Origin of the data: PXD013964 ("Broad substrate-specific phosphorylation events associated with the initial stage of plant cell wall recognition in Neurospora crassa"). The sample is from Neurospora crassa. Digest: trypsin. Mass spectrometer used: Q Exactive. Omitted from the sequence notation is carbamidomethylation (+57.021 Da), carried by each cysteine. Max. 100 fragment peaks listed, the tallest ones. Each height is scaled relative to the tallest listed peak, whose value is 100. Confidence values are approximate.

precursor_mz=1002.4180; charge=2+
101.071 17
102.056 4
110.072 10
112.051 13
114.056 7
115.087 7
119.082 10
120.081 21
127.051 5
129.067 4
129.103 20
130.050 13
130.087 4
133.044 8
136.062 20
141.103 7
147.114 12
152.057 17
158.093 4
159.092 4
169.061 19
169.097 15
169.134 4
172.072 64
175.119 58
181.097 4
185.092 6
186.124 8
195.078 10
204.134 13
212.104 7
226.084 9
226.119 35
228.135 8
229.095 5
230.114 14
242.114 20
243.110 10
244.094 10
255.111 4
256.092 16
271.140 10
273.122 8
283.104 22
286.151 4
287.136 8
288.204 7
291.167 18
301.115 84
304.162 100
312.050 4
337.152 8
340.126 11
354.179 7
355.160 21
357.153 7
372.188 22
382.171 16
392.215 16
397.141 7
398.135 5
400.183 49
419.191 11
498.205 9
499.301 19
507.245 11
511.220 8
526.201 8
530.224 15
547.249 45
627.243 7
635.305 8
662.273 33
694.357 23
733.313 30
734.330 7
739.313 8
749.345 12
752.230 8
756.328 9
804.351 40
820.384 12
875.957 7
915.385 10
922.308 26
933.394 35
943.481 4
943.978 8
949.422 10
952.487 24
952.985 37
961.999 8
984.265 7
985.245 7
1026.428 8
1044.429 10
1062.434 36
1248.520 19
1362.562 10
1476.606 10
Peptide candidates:
1. [Acetyl]-SGNVQNNWEEAADQDER (99%)
Modified residues: acetylation on the N-terminus | Monoisotopic mass: 2002.8253 Da | Explained intensity: 55% | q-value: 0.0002 | Measured neutral mass: 2002.821 Da | Residues whose order the peaks leave open: G2-N3
Marked peaks: 304.162 -> y2; 301.115 -> b3; 172.072 -> internal GN; 175.119 -> y1; 400.183 -> b4; 547.249 -> y4; 804.351 -> y7; 1062.434 -> y9; 933.394 -> y8; 662.273 -> y5; 733.313 -> y6; 283.104 -> b3-H2O; 372.188 -> a4; 1248.520 -> y10; 169.061 -> b2-H2O; 101.071 -> imm. Q; 382.171 -> b4-H2O; 530.224 -> y4-NH3; 130.050 -> b1; 419.191 -> y3; 1044.429 -> y9-H2O; 1476.606 -> y12; 243.110 -> internal QN; 244.094 -> internal DQ; 1362.562 -> y11; 915.385 -> y8-H2O; 271.140 -> internal GNV; 756.328 -> b7; 228.135 -> internal VQ; 287.136 -> y2-NH3; 511.220 -> b5-NH3; 273.122 -> a3; 357.153 -> internal QNN; 229.095 -> internal NN; 102.056 -> a1; 286.151 -> y2-H2O; 159.092 -> imm. W; 158.093 -> y1-NH3